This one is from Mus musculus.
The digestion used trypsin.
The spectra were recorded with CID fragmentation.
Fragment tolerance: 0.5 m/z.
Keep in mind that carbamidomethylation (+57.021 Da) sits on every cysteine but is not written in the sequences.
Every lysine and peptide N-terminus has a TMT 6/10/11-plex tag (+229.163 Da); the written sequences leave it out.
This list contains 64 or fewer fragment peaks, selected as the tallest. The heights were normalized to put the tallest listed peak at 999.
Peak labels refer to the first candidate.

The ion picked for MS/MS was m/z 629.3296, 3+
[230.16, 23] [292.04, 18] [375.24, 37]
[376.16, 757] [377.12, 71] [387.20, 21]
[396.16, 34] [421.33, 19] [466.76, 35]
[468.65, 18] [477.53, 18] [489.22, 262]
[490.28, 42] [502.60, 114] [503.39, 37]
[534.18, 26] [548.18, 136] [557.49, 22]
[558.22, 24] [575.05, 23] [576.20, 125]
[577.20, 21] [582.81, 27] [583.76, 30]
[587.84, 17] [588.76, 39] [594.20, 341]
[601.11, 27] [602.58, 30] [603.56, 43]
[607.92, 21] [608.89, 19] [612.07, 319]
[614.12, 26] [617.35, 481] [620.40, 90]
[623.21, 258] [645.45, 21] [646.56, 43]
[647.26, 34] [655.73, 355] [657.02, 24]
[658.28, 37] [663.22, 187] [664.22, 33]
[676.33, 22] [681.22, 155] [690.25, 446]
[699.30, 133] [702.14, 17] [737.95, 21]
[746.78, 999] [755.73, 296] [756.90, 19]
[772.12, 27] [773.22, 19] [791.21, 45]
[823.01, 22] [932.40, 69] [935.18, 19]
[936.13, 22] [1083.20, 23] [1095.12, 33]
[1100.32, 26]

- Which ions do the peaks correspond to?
  376.16 (y1 +K) | 489.22 (y2 +L) | 576.20 (y3 +S) | 663.22 (y4 +S) | 791.21 (y5 +Q) | 396.16 (y5++) | 658.28 (b4) | 772.12 (b5 +N) | 932.40 (b6 +C) | 466.76 (b6++) | 548.18 (b7++ +Y) | 612.07 (b8++ +Q) | 655.73 (b9++ +S) | 699.30 (b10++ +S) | 690.25 (b10-H2O++) | 746.78 (b11-H2O++) | 623.21 (parent-H2O+++) | 377.12 (y1 M+1) | 490.28 (y2 M+1) | 577.20 (y3 M+1) | 664.22 (y4 M+1)

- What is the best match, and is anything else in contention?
  - EDLANCYQSSLK (prob. 99%)

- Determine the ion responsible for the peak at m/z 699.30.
  At m/z 699.30 the ion is b10++, which denotes the first 10 residues (EDLANCYQSS), charge 2+.

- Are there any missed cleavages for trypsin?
  Zero missed sites.

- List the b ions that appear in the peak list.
  b4, b5, b6, b7, b8, b9 and b10.

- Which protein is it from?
  ADP-ribose glycohydrolase MACROD2 (Macrod2, Q3UYG8), residues 159 to 170.